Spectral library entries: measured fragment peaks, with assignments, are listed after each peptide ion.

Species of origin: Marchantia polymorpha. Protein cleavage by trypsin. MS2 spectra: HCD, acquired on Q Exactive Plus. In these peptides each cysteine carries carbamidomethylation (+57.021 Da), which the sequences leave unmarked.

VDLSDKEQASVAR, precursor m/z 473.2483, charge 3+
545.7770, 100% y(10)++
659.8317, 91% y(12)++
742.3824, 90% y(7)-H2O
760.3931, 88% y(7)
602.3191, 84% y(11)++
129.1021, 73%
175.1186, 70% y(1)
127.0864, 69%
187.1072, 62% a(2)
215.1022, 62% b(2)
175.0896, 61%
631.3505, 57% y(6)
503.2933, 46% y(5)
444.7475, 45% y(8)++
432.2560, 44% y(4)
201.1229, 42% LS internal
169.0967, 39%
502.2507, 33%
573.3387, 31%
403.2292, 23%
203.0840, 21%
651.3241, 21% y(12)-NH3++
246.1556, 20% y(2)
488.3016, 19%
229.1153, 18%
1090.5483, 17% y(10)
226.1180, 16%
244.1282, 16% DK internal
802.4581, 16%
593.3141, 16% y(11)-H2O++
372.1322, 16%
718.3555, 16%
650.8253, 15% y(12)-H2O++
1003.5126, 15% y(9)
456.2205, 15%
537.2699, 15% y(10)-H2O++ iso1
487.2971, 14%
888.4938, 14% y(8)
199.1797, 14%
536.7726, 14% y(10)-H2O++
345.2233, 13% y(3)
703.3756, 13%
502.7639, 13%
143.1176, 12%
290.1454, 12%
463.7549, 12%
157.1335, 12%
115.0866, 12%
143.0811, 11%
409.2069, 10%
460.2016, 10% SDKE internal
331.1592, 10% SDK internal
104.0531, 10%
531.2872, 9%
436.2348, 9% y(8)-NH3++
138.0546, 9%
443.1646, 9%
185.1650, 9%
294.1816, 9%
301.0949, 9%
388.2282, 9%
311.1841, 8%
440.7336, 8%
709.3559, 8%
P(correct): 99%

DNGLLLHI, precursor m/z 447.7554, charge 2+
269.1600, 100% y(2)
495.3273, 36% y(4)
355.1608, 34%
110.0713, 33% immonium H
337.1499, 32%
316.1024, 32%
251.1492, 30% y(2)-H2O
364.2342, 29% y(3)-H2O
382.2439, 27% y(3)
185.0551, 27%
230.0766, 26% b(2)
665.4325, 20% y(6)
199.0705, 20%
287.0988, 18% b(3)
305.1603, 18%
334.1126, 17%
201.0754, 17%
120.0806, 15%
213.0502, 15% b(2)-NH3
315.1008, 15%
195.0390, 14%
534.3359, 13%
212.0658, 10% b(2)-H2O
202.0820, 9% a(2)
223.1549, 9%
432.2192, 8%
143.0448, 8%
314.0977, 8%
219.0865, 7%
333.1102, 7%
229.1295, 6%
270.0714, 6% b(3)-NH3
361.0255, 6%
190.0968, 6%
158.0919, 6%
156.0763, 6%
234.1229, 6%
181.1329, 6%
506.3431, 6%
284.1962, 6% GLL internal
269.0879, 5% b(3)-H2O
376.1937, 5%
240.1340, 5%
133.0606, 5%
250.1181, 5%
223.1069, 5%
608.4124, 5% y(5)
175.1189, 5%
138.0658, 5%
218.0840, 4%
477.3167, 4% y(4)-H2O
383.1552, 4% b(4)-NH3
143.1177, 4%
252.0605, 4%
500.2076, 4%
217.0818, 4%
149.0229, 4%
319.1373, 4%
171.1130, 4%
464.6747, 4%
201.1223, 4%
685.3190, 4%
166.0605, 3%
460.2912, 3%
P(correct): 99%